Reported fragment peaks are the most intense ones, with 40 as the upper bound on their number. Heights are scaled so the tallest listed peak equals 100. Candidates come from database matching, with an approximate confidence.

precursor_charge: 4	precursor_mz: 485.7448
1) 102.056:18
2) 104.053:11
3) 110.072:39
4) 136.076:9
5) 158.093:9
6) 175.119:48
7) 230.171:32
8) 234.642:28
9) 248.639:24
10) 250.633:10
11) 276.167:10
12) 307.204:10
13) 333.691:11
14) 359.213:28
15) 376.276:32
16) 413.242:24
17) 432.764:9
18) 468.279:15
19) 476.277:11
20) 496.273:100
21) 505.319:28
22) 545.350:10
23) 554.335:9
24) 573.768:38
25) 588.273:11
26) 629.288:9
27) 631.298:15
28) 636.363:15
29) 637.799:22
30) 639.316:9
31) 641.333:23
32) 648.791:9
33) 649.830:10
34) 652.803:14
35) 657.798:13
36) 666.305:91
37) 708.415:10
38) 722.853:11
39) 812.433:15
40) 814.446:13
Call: (tmt)-EHLGQGSSQEMEK(tmt) + a sodium ion in place of a proton (+21.982 Da) (site open) - 90%
Protein: Secretogranin-2 (Scg2, P10362); Residues: 551-563; Precursor neutral mass: 1938.950 Da
Explained peaks:
y(1)	376.276
y(2)	505.319
y(3)	636.363
y(8)²⁺	573.768
y(9)²⁺	637.799
y(10)²⁺	666.305
y(11)²⁺	722.853
b(1)	359.213
b(2)	496.273
b(2)²⁺	248.639
b(4)²⁺	333.691
b(10)²⁺	652.803
y(9)-NH3²⁺	629.288
y(10)-NH3²⁺	657.798
a(2)	468.279
imm E	102.056
imm M	104.053
imm H	110.072
whole tag	230.171

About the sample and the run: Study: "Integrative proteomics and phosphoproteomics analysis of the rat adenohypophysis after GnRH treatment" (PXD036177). Derived from Rattus norvegicus. Sample conditions: material: adenohypophysis; multiplexed conditions: negative control and GnRH (gonadorelin) treated. Proteins were proteolysed with trypsin. Instrument: Q Exactive HF; fragmentation: HCD.